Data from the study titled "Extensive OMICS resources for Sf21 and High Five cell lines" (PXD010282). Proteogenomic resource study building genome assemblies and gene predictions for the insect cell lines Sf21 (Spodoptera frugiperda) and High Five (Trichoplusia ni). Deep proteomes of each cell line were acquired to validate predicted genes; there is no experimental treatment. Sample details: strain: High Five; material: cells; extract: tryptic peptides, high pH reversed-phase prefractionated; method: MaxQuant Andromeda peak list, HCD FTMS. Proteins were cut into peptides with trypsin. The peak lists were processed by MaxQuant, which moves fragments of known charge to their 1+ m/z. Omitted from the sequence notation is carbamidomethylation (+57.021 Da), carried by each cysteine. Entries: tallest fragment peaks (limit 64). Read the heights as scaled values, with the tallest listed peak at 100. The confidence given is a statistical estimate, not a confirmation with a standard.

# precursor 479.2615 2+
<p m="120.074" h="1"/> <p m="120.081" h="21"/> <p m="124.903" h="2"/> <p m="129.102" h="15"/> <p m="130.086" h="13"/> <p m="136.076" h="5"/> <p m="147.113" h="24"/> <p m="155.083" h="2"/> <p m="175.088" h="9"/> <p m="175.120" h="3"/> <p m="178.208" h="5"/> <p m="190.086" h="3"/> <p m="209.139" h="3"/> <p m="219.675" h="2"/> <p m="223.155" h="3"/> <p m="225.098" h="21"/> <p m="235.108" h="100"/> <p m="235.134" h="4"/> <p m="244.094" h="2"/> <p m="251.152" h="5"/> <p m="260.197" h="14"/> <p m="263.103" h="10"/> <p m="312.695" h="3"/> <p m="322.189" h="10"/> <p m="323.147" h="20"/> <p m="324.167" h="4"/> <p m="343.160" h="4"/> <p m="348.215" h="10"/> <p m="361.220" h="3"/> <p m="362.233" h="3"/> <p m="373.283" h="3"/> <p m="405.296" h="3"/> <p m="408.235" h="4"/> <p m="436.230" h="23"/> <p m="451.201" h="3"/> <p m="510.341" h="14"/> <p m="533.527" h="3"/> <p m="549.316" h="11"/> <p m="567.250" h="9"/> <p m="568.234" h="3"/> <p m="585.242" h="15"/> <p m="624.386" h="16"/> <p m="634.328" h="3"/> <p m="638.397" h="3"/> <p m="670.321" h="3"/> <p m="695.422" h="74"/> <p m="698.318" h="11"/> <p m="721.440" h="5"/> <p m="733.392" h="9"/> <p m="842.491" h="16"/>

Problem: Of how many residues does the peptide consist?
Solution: Residues: 8.

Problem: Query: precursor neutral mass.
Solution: 956.508 Da. Working: subtract the proton mass 1.00728 from the m/z, then multiply by 2.

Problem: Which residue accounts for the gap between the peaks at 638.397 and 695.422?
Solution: Observed difference: 57.025. Matching residue: glycine (G). Residue mass: 57.021.

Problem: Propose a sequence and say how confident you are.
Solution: DFGQHILK (0.99)

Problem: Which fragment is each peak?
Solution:
147.113  y1
260.197  y2
373.283  y3
510.341  y4
638.397  y5
695.422  y6
348.215  y6(2+)
842.491  y7
263.103  b2
585.242  b5
129.102  y1-18
130.086  y1-17
235.108  a2
223.155  int. HI-28
251.152  int. HI
323.147  int. GQH
436.230  int. GQHI
120.081  imm F

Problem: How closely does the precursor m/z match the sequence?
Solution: The error is +0.5 ppm, given a calculated m/z of 479.2613.